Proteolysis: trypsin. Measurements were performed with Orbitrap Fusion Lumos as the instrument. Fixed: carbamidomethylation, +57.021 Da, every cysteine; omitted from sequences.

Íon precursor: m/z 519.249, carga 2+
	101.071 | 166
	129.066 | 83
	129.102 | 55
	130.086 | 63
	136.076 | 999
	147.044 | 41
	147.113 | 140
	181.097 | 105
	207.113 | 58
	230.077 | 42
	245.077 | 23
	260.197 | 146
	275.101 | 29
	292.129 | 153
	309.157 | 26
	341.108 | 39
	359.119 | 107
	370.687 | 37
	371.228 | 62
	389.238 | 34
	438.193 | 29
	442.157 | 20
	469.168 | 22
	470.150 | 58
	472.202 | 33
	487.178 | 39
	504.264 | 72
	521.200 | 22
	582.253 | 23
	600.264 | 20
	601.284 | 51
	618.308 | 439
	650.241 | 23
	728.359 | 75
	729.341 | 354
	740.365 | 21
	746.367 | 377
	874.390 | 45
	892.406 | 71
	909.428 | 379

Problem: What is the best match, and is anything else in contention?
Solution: {"GAYQNDEIK": 0.99}

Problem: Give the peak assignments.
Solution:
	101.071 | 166 [a2]
	129.066 | 83 [b2]
	129.102 | 55 [y1-H2O]
	130.086 | 63 [y1-NH3]
	136.076 | 999 [immonium Y]
	147.044 | 41 [none]
	147.113 | 140 [y1]
	181.097 | 105 [none]
	207.113 | 58 [none]
	230.077 | 42 [int. ND]
	245.077 | 23 [int. DE]
	260.197 | 146 [y2]
	275.101 | 29 [none]
	292.129 | 153 [b3]
	309.157 | 26 [none]
	341.108 | 39 [int. NDE-H2O]
	359.119 | 107 [int. NDE]
	370.687 | 37 [none]
	371.228 | 62 [y3-H2O]
	389.238 | 34 [y3]
	438.193 | 29 [none]
	442.157 | 20 [none]
	469.168 | 22 [none]
	470.150 | 58 [none]
	472.202 | 33 [int. NDEI]
	487.178 | 39 [int. QNDE]
	504.264 | 72 [y4]
	521.200 | 22 [int. YQND]
	582.253 | 23 [none]
	600.264 | 20 [none]
	601.284 | 51 [y5-NH3]
	618.308 | 439 [y5]
	650.241 | 23 [none]
	728.359 | 75 [y6-H2O]
	729.341 | 354 [y6-NH3]
	740.365 | 21 [none]
	746.367 | 377 [y6]
	874.390 | 45 [none]
	892.406 | 71 [y7-NH3]
	909.428 | 379 [y7]

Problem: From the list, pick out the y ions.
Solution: y1, y2, y3, y4, y5, y6 and y7.

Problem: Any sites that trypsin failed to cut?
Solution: None.

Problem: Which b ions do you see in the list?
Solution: b2 and b3.